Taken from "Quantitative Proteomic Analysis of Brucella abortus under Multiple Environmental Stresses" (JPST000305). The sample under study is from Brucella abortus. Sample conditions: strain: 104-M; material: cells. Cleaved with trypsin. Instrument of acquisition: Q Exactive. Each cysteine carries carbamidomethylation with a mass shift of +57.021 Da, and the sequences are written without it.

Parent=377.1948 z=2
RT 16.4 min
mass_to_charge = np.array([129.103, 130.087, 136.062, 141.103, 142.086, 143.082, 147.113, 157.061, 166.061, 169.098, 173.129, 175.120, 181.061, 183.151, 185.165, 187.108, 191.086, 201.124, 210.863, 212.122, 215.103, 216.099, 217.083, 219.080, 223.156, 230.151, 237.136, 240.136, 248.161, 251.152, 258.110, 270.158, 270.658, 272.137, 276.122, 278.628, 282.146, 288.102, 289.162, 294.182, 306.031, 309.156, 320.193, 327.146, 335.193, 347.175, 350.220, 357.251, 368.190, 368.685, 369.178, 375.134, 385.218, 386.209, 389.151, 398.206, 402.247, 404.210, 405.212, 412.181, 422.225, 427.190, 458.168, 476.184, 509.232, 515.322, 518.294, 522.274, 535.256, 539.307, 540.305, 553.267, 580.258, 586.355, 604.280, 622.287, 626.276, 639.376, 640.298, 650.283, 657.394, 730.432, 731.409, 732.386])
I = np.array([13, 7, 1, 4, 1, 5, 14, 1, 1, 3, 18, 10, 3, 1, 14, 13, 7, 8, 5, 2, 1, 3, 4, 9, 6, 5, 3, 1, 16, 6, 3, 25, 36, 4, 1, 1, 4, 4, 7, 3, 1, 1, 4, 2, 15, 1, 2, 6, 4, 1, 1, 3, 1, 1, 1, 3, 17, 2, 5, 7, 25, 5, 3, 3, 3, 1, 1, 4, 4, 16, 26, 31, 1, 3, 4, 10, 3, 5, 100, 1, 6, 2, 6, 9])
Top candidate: ISMSSTK
Chance of being right: 0.99
Modified residues: none
Calculated monoisotopic mass: 752.3738 Da
Precursor mass error: +1.6 ppm
Explained intensity: 46%
Backbone bonds with an ion: 6 of 6
Protein: 3-oxoacyl-[acyl-carrier-protein] synthase 2 (fabF, Q57EQ6)
Position in protein: 336-342
Protein's organism: Brucella abortus
Order not fixed by the main ion series: none
Fragment matches: 129.103 [y1-H2O]; 130.087 [y1-NH3]; 147.113 [y1]; 173.129 [a2]; 191.086 [int. SM-CO]; 201.124 [b2]; 219.080 [int. SM]; 230.151 [y2-H2O]; 248.161 [y2]; 258.110 [int. SST-H2O]; 276.122 [int. SST]; 335.193 [y3]; 368.190 [prec-H2O++]; 368.685 [prec-NH3++]; 422.225 [y4]; 535.256 [y5-H2O]; 553.267 [y5]; 622.287 [y6-H2O]; 640.298 [y6]